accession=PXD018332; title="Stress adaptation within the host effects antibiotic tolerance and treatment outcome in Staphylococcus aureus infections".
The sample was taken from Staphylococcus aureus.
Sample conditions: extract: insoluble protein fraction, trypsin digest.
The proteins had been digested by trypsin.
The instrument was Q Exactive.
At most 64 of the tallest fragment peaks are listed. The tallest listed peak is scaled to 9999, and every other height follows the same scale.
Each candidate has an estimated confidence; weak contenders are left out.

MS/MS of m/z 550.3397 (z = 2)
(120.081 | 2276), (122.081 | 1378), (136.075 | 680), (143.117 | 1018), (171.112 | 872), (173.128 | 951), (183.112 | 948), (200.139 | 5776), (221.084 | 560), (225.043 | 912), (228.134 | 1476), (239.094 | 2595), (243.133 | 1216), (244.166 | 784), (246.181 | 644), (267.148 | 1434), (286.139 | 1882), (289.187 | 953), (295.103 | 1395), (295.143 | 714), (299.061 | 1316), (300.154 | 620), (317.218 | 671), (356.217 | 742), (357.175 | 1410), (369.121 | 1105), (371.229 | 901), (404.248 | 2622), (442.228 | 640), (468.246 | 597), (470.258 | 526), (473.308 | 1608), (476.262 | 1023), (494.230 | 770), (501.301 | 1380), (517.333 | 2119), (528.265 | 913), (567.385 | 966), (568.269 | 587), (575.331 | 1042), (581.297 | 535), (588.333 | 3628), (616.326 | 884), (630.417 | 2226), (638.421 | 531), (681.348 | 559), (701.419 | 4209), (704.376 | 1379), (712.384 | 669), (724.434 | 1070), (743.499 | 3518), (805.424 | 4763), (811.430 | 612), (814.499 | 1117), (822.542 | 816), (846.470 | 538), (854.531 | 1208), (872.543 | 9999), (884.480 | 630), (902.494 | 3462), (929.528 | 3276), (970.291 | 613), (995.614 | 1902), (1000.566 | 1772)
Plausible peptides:
1) NIELIISAVK: 99%
PTMs: none
Molecular formula: C50H90N12O15
Share of listed intensity explained: 34%
Backbone bonds with an ion: 7 of 9
Source protein: Probable GTP-binding protein EngB (engB, P64070)
Measured neutral mass: 1098.665 Da
Cleavage: one end was not made by the enzyme
Residues whose order the peaks leave open: N1-I2, V9-K10
Peak assignments: y8 (872.543), a2 (200.139), y7 (743.499), y4 (404.248), y6 (630.417), y5 (517.333), b2 (228.134), b3 (357.175), y8-H2O (854.531), ISAV internal (371.229), IEL internal (356.217), y3 (317.218), y2 (246.181), b4 (470.258)